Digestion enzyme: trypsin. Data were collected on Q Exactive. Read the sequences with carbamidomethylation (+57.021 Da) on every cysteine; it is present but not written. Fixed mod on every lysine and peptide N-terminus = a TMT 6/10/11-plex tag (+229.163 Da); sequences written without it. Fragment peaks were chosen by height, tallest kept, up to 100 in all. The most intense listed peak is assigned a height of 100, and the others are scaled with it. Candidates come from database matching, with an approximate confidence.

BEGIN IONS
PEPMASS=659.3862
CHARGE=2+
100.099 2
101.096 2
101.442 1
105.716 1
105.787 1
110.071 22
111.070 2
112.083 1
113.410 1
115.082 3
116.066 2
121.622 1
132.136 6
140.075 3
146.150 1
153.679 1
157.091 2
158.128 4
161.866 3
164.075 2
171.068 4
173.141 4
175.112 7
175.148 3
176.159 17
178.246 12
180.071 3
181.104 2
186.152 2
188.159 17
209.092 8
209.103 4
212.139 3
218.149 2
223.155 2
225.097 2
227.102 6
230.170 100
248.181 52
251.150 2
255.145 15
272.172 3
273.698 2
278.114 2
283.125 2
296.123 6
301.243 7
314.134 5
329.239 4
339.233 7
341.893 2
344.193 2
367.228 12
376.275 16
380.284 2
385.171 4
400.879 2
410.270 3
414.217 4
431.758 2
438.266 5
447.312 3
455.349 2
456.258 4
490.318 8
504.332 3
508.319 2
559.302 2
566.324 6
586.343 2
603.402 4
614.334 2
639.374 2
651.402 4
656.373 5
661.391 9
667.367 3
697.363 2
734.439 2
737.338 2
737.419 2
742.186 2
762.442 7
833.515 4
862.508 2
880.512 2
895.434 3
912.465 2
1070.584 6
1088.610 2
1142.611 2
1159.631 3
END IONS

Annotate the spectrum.
- y1+, 376.275
- y2+, 447.312
- y3+, 504.332
- y4+, 651.402
- y6+, 880.512
- b1+, 367.228
- b2+, 438.266
- b3+, 566.324
- b4+, 667.367
- y5-H2O+, 734.439
- a1+, 339.233
- a2+, 410.270
- a4+, 639.374
- imm(H), 110.071
- whole tag, 230.170

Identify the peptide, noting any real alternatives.
HAQTFGAK
Posterior probability: 0.99
Next best: none in contention

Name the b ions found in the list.
b1, b2, b3 and b4.

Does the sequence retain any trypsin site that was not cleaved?
No missed sites.

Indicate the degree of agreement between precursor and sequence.
The m/z should be 659.3876 in theory, so the error is -2.1 ppm.

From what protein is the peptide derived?
Superkiller complex protein 2 (SKIC2, Q15477), residues 532 to 539.